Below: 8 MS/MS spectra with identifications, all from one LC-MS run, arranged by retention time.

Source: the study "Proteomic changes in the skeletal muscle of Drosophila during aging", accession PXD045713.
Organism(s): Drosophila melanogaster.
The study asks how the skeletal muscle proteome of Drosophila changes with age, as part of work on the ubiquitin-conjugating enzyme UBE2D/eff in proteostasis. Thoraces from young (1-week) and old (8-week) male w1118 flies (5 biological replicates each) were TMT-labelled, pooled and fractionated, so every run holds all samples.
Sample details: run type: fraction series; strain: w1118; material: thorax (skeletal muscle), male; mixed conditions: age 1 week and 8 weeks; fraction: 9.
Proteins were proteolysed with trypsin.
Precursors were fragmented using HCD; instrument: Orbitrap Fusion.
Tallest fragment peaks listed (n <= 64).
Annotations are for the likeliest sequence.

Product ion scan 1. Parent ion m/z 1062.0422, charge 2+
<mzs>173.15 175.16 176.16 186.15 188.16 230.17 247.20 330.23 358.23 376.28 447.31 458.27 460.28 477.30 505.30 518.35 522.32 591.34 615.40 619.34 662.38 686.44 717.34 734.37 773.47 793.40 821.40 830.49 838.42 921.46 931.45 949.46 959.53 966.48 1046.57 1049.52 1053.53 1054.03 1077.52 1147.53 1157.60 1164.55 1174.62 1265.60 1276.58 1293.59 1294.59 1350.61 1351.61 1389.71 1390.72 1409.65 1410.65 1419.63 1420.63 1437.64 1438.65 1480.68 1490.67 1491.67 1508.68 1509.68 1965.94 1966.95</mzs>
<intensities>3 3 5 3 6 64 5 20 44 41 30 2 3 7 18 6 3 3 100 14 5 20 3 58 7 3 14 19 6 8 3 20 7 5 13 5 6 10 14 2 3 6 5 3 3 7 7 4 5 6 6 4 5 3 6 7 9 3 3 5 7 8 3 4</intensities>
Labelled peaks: 376.28 is y1 +K[TMT6plex] | 447.31 is y2 +A | 518.35 is y3 +A | 615.40 is y4 +P | 686.44 is y5 +A | 773.47 is y6 +S | 830.49 is y7 +G | 959.53 is y8 +E | 1046.57 is y9 +S | 1174.62 is y10 +Q | 1389.71 is y12 +SQ | 358.23 is b1 +[TMT6plex]-Q | 505.30 is b2 +F | 619.34 is b3 +N | 734.37 is b4 +D | 821.40 is b5 +S | 949.46 is b6 +Q | 1077.52 is b7 +Q | 1164.55 is b8 +S | 1293.59 is b9 +E | 1350.61 is b10 +G | 1437.64 is b11 +S | 1508.68 is b12 +A | 1157.60 is y10-NH3 | 717.34 is b4-NH3 | 931.45 is b6-H2O | 1147.53 is b8-NH3 | 1419.63 is b11-H2O | 1420.63 is b11-NH3 | 1490.67 is b12-H2O | 330.23 is a1 | 477.30 is a2 | 591.34 is a3 | 793.40 is a5 | 921.46 is a6 | 1049.52 is a7 | 1265.60 is a9 | 1409.65 is a11 | 1480.68 is a12 | 1053.53 is p-NH3^2 | 230.17 is cleaved tag | 1054.03 is p-NH3^2 13C | 1294.59 is b9 13C | 1351.61 is b10 13C | 1390.72 is y12 13C | 1410.65 is a11 13C | 1438.65 is b11 13C | 1491.67 is b12-H2O 13C | 1509.68 is b12 13C
Proposed peptides:
1. [TMT6plex]-QFNDSQQSEGSAPAAK[TMT6plex], near certain, 99%
Calculated monoisotopic mass: 2122.0697 Da
Species: Drosophila melanogaster
Measured neutral mass: 2122.070 Da

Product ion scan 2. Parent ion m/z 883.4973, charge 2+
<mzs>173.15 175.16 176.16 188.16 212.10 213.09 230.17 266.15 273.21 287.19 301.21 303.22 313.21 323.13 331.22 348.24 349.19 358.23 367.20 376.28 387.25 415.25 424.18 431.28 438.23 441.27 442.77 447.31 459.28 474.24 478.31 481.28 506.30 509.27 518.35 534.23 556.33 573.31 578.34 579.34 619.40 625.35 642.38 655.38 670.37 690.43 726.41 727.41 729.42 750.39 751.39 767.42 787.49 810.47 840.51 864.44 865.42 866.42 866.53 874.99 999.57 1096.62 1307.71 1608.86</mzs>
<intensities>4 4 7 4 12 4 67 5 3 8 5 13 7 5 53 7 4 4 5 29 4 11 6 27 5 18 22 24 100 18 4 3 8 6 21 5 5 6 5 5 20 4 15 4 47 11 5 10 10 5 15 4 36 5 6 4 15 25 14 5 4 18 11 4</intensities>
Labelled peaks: 376.28 is y1 +K[TMT6plex] | 447.31 is y2 +A | 518.35 is y3 +A | 619.40 is y4 +T | 690.43 is y5 +A | 787.49 is y6 +P | 442.77 is y7^2 +P | 999.57 is y8 +D | 1096.62 is y9 +P | 1307.71 is y11 +PN | 331.22 is b1 +[TMT6plex]-T | 459.28 is b2 +Q | 556.33 is b3 +P | 670.37 is b4 +N | 767.42 is b5 +P | 866.53 is y7-H2O | 441.27 is b2-H2O | 864.44 is b6-H2O | 865.42 is b6-NH3 | 303.22 is a1 | 431.28 is a2 | 642.38 is a4 | 874.99 is p-NH3^2 | 212.10 is internal PN | 213.09 is internal PD | 266.15 is internal PPA | 367.20 is internal PPAT | 424.18 is internal PNPD | 438.23 is internal PPATA | 509.27 is internal PPATAA | 230.17 is cleaved tag
Proposed peptides:
1. [TMT6plex]-TQPNPDPPATAAK[TMT6plex], near certain, 99%
Calculated monoisotopic mass: 1764.9776 Da
Species: Drosophila melanogaster
Measured neutral mass: 1764.980 Da

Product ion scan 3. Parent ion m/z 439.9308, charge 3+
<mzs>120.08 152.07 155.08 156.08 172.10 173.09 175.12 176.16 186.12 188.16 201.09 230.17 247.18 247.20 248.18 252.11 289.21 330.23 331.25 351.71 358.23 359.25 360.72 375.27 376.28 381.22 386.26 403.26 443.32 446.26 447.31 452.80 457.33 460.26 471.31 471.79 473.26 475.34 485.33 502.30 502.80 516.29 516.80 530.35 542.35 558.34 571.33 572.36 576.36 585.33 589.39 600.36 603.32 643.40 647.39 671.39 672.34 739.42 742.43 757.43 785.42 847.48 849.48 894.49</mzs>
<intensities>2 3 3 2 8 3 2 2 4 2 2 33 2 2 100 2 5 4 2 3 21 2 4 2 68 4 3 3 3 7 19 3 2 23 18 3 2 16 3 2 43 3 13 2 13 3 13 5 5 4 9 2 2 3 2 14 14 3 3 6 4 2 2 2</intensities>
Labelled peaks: 376.28 is y1 +K[TMT6plex] | 447.31 is y2 +A | 576.36 is y3 +E | 647.39 is y4 +A | 847.48 is y6 +AE | 358.23 is b1 +[TMT6plex]-Q | 471.31 is b2 +L | 542.35 is b3 +A | 671.39 is b4 +E | 742.43 is b5 +A | 359.25 is y1-NH3 | 558.34 is y3-H2O | 330.23 is a1 | 443.32 is a2 | 643.40 is a4 | 230.17 is cleaved tag
Proposed peptides:
1. [TMT6plex]-QLAEAEAK[TMT6plex], near certain, 99%
Calculated monoisotopic mass: 1316.7706 Da
Species: Drosophila melanogaster
Measured neutral mass: 1316.771 Da

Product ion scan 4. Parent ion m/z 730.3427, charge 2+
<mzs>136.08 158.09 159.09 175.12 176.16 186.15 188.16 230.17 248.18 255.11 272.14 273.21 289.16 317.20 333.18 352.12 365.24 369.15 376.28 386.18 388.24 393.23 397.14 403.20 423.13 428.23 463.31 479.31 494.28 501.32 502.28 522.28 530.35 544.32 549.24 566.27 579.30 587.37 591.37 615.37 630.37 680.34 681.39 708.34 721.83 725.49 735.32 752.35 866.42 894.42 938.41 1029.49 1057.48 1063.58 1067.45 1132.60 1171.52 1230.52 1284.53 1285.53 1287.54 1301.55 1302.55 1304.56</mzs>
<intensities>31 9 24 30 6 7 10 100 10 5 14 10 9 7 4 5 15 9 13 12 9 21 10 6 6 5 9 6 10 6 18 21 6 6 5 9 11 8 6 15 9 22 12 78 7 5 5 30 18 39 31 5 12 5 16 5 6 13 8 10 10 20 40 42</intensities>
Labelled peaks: 175.12 is y1 +R | 289.16 is y2 +N | 403.20 is y3 +N | 566.27 is y4 +Y | 752.35 is y5 +W | 938.41 is y7 +GE | 1067.45 is y8 +E | 393.23 is b1 +[TMT6plex]-Y | 522.28 is b2 +E | 579.30 is b3 +G | 708.34 is b4 +E | 894.42 is b5 +W | 1057.48 is b6 +Y | 1171.52 is b7 +N | 158.09 is y1-NH3 | 272.14 is y2-NH3 | 386.18 is y3-NH3 | 549.24 is y4-NH3 | 735.32 is y5-NH3 | 365.24 is a1 | 494.28 is a2 | 680.34 is a4 | 866.42 is a5 | 1029.49 is a6 | 721.83 is p-NH3^2 | 136.08 is Imm-Y | 159.09 is Imm-W | 230.17 is cleaved tag
Proposed peptides:
1. [TMT6plex]-YEGEWYNNR, near certain, 99%
Calculated monoisotopic mass: 1458.6731 Da
Species: Drosophila melanogaster
Measured neutral mass: 1458.671 Da

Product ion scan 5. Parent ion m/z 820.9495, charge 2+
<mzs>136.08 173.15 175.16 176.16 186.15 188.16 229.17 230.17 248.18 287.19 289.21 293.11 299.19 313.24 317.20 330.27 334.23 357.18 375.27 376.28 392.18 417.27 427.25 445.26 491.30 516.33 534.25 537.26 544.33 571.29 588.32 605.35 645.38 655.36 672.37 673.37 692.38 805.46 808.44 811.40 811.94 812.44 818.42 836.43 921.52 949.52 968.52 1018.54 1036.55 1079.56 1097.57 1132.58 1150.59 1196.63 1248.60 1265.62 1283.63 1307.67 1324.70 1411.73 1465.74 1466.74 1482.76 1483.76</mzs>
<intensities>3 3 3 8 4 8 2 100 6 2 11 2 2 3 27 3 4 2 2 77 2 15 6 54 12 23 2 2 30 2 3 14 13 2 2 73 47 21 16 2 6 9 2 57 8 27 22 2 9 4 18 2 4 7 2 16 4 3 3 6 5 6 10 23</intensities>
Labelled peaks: 376.28 is y1 +K[TMT6plex] | 491.30 is y2 +D | 605.35 is y3 +N | 692.38 is y4 +S | 805.46 is y5 +I | 968.52 is y6 +Y | 1097.57 is y7 +E | 1196.63 is y8 +V | 1324.70 is y9 +Q | 317.20 is b1 +[TMT6plex]-S | 445.26 is b2 +Q | 544.33 is b3 +V | 673.37 is b4 +E | 836.43 is b5 +Y | 949.52 is b6 +I | 1036.55 is b7 +S | 1150.59 is b8 +N | 1265.62 is b9 +D | 588.32 is y3-NH3 | 1079.56 is y7-H2O | 1307.67 is y9-NH3 | 427.25 is b2-H2O | 655.36 is b4-H2O | 818.42 is b5-H2O | 1018.54 is b7-H2O | 1132.58 is b8-H2O | 1248.60 is b9-NH3 | 289.21 is a1 | 417.27 is a2 | 516.33 is a3 | 645.38 is a4 | 808.44 is a5 | 921.52 is a6 | 811.94 is p-H2O^2 | 812.44 is p-NH3^2 | 293.11 is internal EY | 357.18 is internal QVE | 392.18 is internal VEY | 136.08 is Imm-Y | 230.17 is cleaved tag
Proposed peptides:
1. [TMT6plex]-SQVEYISNDK[TMT6plex], near certain, 99%
Calculated monoisotopic mass: 1639.8823 Da
Measured neutral mass: 1639.884 Da

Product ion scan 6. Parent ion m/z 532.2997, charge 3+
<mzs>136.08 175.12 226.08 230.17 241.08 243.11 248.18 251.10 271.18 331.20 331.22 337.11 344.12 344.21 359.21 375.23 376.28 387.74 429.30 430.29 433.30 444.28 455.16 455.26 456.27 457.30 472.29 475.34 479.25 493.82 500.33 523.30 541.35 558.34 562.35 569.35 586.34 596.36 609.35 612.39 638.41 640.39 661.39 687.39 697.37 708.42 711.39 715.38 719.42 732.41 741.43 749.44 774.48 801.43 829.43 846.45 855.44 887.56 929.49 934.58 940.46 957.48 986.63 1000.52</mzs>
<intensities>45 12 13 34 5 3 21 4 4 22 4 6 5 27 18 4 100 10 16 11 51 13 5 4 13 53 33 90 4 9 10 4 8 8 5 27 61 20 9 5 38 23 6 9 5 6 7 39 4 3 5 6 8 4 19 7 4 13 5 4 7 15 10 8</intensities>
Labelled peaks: 376.28 is y1 +K[TMT6plex] | 475.34 is y2 +V | 638.41 is y3 +Y | 344.21 is b1 +[TMT6plex]-N | 457.30 is b2 +I | 586.34 is b3 +E | 715.38 is b4 +E | 829.43 is b5 +N | 957.48 is b6 +Q | 749.44 is y4-NH3 | 697.37 is b4-H2O | 940.46 is b6-NH3 | 429.30 is a2 | 558.34 is a3 | 687.39 is a4 | 801.43 is a5 | 929.49 is a6 | 243.11 is internal NQ | 136.08 is Imm-Y | 230.17 is cleaved tag
Proposed peptides:
1. [TMT6plex]-NIEENQYVK[TMT6plex], near certain, 99%
Calculated monoisotopic mass: 1593.8768 Da
Species: Drosophila melanogaster
Measured neutral mass: 1593.877 Da
Likely interfering peptide: [TMT6plex]-EPIATGSDYGK[TMT6plex], 3+, precursor 532.63. Ions: 433.30 is y2 | 456.27 is b2 | 569.35 is b3 | 596.36 is y3 | 640.39 is b4 | 711.39 is y4 | 741.43 is b5 | 855.44 is y6 | 1000.52 is b8

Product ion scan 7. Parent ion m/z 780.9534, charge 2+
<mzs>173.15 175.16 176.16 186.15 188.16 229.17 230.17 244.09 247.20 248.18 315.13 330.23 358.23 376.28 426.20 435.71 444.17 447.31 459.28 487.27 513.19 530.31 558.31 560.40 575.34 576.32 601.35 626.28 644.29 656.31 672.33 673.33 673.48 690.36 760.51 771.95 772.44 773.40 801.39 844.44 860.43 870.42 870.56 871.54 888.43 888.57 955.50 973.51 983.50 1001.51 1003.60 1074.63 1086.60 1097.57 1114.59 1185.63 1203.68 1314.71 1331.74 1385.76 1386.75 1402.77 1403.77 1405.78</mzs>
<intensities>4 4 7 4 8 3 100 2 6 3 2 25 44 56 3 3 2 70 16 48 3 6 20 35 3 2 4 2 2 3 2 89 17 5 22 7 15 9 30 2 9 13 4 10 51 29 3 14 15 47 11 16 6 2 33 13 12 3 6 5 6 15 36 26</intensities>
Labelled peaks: 376.28 is y1 +K[TMT6plex] | 447.31 is y2 +A | 560.40 is y3 +I | 673.48 is y4 +L | 760.51 is y5 +S | 888.57 is y6 +Q | 1003.60 is y7 +D | 1074.63 is y8 +A | 1203.68 is y9 +E | 358.23 is b1 +[TMT6plex]-Q | 487.27 is b2 +E | 558.31 is b3 +A | 673.33 is b4 +D | 801.39 is b5 +Q | 888.43 is b6 +S | 1001.51 is b7 +L | 1114.59 is b8 +I | 1185.63 is b9 +A | 870.56 is y6-H2O | 871.54 is y6-NH3 | 656.31 is b4-NH3 | 870.42 is b6-H2O | 983.50 is b7-H2O | 1097.57 is b8-NH3 | 330.23 is a1 | 459.28 is a2 | 530.31 is a3 | 773.40 is a5 | 860.43 is a6 | 973.51 is a7 | 1086.60 is a8 | 771.95 is p-H2O^2 | 772.44 is p-NH3^2 | 244.09 is internal DQ | 315.13 is internal ADQ | 444.17 is internal EADQ | 230.17 is cleaved tag
Proposed peptides:
1. [TMT6plex]-QEADQSLIAK[TMT6plex], near certain, 99%
Calculated monoisotopic mass: 1559.8925 Da
Species: Drosophila melanogaster
Measured neutral mass: 1559.892 Da

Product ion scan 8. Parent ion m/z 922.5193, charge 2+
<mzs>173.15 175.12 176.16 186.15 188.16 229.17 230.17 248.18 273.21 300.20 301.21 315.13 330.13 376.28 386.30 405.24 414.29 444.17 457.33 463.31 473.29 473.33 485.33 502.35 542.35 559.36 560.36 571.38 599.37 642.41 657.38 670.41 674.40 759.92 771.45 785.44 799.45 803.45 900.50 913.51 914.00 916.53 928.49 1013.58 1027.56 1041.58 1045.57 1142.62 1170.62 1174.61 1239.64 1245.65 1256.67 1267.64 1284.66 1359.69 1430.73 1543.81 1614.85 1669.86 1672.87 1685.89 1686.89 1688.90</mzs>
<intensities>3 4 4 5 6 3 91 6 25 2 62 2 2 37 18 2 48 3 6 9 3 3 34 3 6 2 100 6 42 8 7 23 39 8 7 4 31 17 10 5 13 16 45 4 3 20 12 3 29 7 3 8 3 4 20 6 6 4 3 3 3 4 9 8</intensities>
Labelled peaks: 376.28 is y1 +K[TMT6plex] | 463.31 is y2 +S | 560.36 is y3 +P | 674.40 is y4 +N | 803.45 is y5 +E | 916.53 is y6 +L | 1045.57 is y7 +E | 1174.61 is y8 +E | 1245.65 is y9 +A | 1359.69 is y10 +N | 1430.73 is y11 +A | 1543.81 is y12 +L | 301.21 is b1 +[TMT6plex]-A | 414.29 is b2 +L | 485.33 is b3 +A | 599.37 is b4 +N | 670.41 is b5 +A | 799.45 is b6 +E | 928.49 is b7 +E | 1041.58 is b8 +L | 1170.62 is b9 +E | 1284.66 is b10 +N | 542.35 is y3-H2O | 657.38 is y4-NH3 | 785.44 is y5-H2O | 1027.56 is y7-H2O | 1267.64 is b10-NH3 | 273.21 is a1 | 386.30 is a2 | 457.33 is a3 | 571.38 is a4 | 642.41 is a5 | 771.45 is a6 | 900.50 is a7 | 1013.58 is a8 | 1142.62 is a9 | 1256.67 is a10 | 913.51 is p-H2O^2 | 914.00 is p-NH3^2 | 315.13 is internal NAE | 330.13 is internal AEE | 444.17 is internal NAEE | 230.17 is cleaved tag
Proposed peptides:
1. [TMT6plex]-ALANAEELENPSK[TMT6plex], very likely, 90%
Calculated monoisotopic mass: 1843.0093 Da
Species: Drosophila melanogaster
Measured neutral mass: 1843.024 Da